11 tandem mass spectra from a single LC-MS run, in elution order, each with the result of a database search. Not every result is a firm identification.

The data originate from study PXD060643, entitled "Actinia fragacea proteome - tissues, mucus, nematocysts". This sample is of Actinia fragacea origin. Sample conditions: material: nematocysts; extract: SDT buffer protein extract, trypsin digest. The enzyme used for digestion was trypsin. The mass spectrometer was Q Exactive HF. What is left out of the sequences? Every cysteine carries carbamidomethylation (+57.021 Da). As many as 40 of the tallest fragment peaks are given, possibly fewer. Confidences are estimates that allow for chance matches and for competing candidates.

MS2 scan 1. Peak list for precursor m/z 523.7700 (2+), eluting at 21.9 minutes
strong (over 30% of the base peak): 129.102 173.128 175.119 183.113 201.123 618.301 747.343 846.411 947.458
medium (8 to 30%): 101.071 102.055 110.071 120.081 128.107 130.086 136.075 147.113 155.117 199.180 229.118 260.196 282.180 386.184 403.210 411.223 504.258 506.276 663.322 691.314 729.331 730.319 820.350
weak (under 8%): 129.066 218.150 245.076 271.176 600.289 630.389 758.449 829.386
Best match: LIEQQMER, 55%; TVVNHFSDK, 15%; something unlisted, 30%
Assigned peaks (best match): 175.119 is y1, 820.350 is y6, 199.180 is a2, 101.071 is imm. Q, 102.055 is imm. E, 691.314 is y5

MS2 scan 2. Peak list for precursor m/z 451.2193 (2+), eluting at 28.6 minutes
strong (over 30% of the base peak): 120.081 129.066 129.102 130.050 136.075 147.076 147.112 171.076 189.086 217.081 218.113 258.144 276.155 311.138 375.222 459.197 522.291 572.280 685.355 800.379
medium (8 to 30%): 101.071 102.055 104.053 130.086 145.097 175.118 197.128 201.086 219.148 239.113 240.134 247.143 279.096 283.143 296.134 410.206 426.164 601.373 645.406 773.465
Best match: none found

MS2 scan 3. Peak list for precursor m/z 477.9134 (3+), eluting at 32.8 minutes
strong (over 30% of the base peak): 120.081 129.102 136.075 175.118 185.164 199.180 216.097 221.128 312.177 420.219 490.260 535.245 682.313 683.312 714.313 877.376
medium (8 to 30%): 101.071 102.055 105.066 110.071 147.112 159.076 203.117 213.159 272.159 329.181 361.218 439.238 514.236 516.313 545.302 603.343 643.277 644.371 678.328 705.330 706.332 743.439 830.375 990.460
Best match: ILSQIYAESDHR, 99%
Assigned peaks: 136.075 is imm. Y, 312.177 is y2, 877.376 is y7, 175.118 is y1, 199.180 is a2, 714.313 is y6, 101.071 is imm. Q, 990.460 is y8, 329.181 is LSQ internal, 643.277 is y5, 110.071 is imm. H, 514.236 is y4, 102.055 is imm. E

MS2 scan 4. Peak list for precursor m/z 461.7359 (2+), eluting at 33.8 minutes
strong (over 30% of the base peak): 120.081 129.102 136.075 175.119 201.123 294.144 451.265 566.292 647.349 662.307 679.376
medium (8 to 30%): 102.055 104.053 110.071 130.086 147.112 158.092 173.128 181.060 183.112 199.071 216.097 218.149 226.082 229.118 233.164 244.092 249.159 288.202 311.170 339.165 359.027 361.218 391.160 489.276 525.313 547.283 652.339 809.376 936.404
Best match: ENLDYLR, 90%
Assigned peaks: 451.265 is y3, 566.292 is y4, 175.119 is y1, 136.075 is imm. Y, 201.123 is LD-CO internal, 679.376 is y5, 226.082 is b2-H2O, 288.202 is y2, 102.055 is a1, 244.092 is b2, 158.092 is y1-NH3, 216.097 is a2, 229.118 is LD internal, 339.165 is b3-H2O

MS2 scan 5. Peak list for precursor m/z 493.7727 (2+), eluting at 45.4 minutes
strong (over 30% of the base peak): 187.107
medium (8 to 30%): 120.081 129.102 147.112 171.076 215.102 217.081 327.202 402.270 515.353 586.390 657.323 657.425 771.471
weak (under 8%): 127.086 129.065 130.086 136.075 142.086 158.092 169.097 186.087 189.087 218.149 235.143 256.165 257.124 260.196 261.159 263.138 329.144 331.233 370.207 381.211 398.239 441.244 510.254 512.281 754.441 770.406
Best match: SVPPM(+15.99)QALK, 65%; something unlisted, 35%
Assigned peaks: 187.107 is b2, 147.112 is y1, 129.102 is y1-H2O, 381.211 is b4, 331.233 is y3, 256.165 is a3, 260.196 is y2, 130.086 is y1-NH3, 169.097 is b2-H2O
Looks chimeric with: DVNAAIAAIK/2 at m/z 493.29, with 215.102 is b2, 329.144 is b3, 402.270 is y4, 515.353 is y5, 586.390 is y6, 657.425 is y7, 771.471 is y8

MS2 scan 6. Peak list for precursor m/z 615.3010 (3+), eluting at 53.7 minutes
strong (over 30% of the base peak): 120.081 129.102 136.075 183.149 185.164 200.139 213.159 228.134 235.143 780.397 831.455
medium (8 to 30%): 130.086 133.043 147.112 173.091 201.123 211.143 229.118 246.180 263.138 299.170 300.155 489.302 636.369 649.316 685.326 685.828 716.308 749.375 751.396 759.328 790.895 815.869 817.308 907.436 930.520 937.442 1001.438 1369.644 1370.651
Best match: none found

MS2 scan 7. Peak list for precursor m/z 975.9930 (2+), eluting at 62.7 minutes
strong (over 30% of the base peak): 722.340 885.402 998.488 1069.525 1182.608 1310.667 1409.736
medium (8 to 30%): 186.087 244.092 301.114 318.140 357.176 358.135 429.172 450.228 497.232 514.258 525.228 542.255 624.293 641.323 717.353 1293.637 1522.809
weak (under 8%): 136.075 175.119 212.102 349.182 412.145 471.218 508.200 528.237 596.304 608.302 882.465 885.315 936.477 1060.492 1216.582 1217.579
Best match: ANDQLVQLALYNSATSSR, 90%
Assigned peaks: 1310.667 is y12, 1069.525 is y10, 885.402 is y8, 1409.736 is y13, 1182.608 is y11, 998.488 is y9, 722.340 is y7, 542.255 is b5, 429.172 is b4, 301.114 is b3, 244.092 is DQ internal, 1293.637 is y12-NH3, 1522.809 is y14, 525.228 is b5-NH3, 641.323 is b6, 624.293 is b6-NH3, 357.176 is DQL internal, 450.228 is y4, 358.135 is NDQ internal, 514.258 is a5, 186.087 is b2, 412.145 is b4-NH3, 608.302 is y6, 349.182 is y3, 882.465 is b8, 471.218 is NDQL internal, 175.119 is y1, 136.075 is imm. Y, 936.477 is b9-NH3

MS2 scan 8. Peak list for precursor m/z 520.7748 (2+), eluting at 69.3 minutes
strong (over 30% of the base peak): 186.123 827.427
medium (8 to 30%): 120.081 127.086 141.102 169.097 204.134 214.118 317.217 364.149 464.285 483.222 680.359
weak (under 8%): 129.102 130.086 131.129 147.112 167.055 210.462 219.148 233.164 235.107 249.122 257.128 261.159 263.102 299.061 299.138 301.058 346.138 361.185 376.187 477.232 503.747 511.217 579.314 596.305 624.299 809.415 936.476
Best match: unassigned

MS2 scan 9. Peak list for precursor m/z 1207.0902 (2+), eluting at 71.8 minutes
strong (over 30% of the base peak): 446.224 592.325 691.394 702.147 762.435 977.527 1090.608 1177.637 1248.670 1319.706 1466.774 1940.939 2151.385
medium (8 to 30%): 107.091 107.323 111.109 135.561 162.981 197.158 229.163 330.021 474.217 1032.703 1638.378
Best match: SESGITEDQFAASLSQAVGTSSLK, 90%
Assigned peaks: 592.325 is y6, 1177.637 is y12, 1319.706 is y14, 1248.670 is y13, 1466.774 is y15, 977.527 is y10, 691.394 is y7, 446.224 is a5, 1090.608 is y11, 762.435 is y8, 474.217 is b5

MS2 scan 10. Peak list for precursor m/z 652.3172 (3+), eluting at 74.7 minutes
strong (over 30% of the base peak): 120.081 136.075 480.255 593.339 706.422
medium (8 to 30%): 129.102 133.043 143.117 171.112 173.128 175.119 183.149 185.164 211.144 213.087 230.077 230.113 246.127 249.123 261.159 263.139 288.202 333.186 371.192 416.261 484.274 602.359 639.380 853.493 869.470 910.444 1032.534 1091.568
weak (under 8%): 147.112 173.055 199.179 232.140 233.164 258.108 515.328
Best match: QELLNDNDCFILFTGR, 99%
Assigned peaks: 120.081 is imm. F, 593.339 is y5, 480.255 is y4, 706.422 is y6, 175.119 is y1, 853.493 is y7, 230.113 is a2, 333.186 is y3, 230.077 is ND internal, 133.043 is imm. C(cam), 261.159 is FI internal, 371.192 is b3, 249.123 is FT internal, 484.274 is b4, 233.164 is FI-CO internal, 258.108 is b2, 232.140 is y2

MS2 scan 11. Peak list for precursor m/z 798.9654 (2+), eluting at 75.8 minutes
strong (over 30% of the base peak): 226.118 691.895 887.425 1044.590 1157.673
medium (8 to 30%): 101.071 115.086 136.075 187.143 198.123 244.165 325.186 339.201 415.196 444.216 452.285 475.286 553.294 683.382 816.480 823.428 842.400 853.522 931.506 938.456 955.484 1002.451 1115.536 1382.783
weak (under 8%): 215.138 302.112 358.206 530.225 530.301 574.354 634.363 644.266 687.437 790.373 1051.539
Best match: ITPQIIDELVSQIK, 99%
Assigned peaks: 1044.590 is y9, 1157.673 is y10, 691.895 is y12²⁺, 339.201 is PQI internal, 931.506 is y8, 475.286 is y4, 1382.783 is y12, 683.382 is y12-NH3²⁺, 187.143 is a2, 816.480 is y7, 101.071 is imm. Q, 452.285 is PQII internal, 687.437 is y6, 215.138 is b2, 574.354 is y5, 634.363 is y11-H2O²⁺